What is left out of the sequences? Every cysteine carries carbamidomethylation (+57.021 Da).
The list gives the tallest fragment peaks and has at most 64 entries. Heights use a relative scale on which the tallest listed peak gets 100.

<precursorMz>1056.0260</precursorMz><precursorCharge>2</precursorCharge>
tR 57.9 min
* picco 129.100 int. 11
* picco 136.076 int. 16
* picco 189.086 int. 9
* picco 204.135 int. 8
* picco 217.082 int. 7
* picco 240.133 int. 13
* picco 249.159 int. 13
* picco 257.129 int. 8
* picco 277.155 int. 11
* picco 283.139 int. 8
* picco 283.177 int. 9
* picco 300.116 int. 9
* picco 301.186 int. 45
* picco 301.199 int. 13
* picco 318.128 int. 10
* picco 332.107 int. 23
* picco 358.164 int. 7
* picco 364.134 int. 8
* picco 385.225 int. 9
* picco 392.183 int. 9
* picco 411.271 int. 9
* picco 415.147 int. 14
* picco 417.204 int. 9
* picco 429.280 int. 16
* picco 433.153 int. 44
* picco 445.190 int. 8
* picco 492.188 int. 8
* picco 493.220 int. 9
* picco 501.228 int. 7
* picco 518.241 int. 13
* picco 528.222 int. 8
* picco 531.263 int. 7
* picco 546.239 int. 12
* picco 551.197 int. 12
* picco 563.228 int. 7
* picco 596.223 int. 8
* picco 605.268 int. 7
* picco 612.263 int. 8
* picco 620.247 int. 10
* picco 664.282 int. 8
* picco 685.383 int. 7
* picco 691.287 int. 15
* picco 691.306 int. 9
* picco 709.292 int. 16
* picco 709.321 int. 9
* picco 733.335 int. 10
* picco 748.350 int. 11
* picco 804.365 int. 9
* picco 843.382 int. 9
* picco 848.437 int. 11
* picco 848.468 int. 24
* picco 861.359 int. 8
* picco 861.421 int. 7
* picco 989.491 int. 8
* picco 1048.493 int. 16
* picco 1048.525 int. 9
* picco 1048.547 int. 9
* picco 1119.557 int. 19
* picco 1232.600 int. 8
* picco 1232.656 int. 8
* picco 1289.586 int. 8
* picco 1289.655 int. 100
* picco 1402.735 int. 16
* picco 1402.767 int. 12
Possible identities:
* ASQDINSYLTWFQQKPGK: 60%
Neutral mass: 2110.037 Da
Annotated peaks:
- 136.076: Y immonium
- 204.135: y2
- 283.177: y3-H2O
- 301.186: y3
- 411.271: y4-H2O
- 429.280: y4
- 612.263: b6-NH3
- 861.359: b8-H2O
- 1232.656: y10

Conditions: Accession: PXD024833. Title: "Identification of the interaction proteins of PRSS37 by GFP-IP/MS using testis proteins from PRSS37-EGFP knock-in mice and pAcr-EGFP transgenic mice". The sample analysed here came from Mus musculus. Sample details: material: testis; genotype: PRSS37-EGFP knock-in heterozygous; extract: anti-GFP immunoprecipitation. Digest: trypsin. The instrument used was TripleTOF 5600.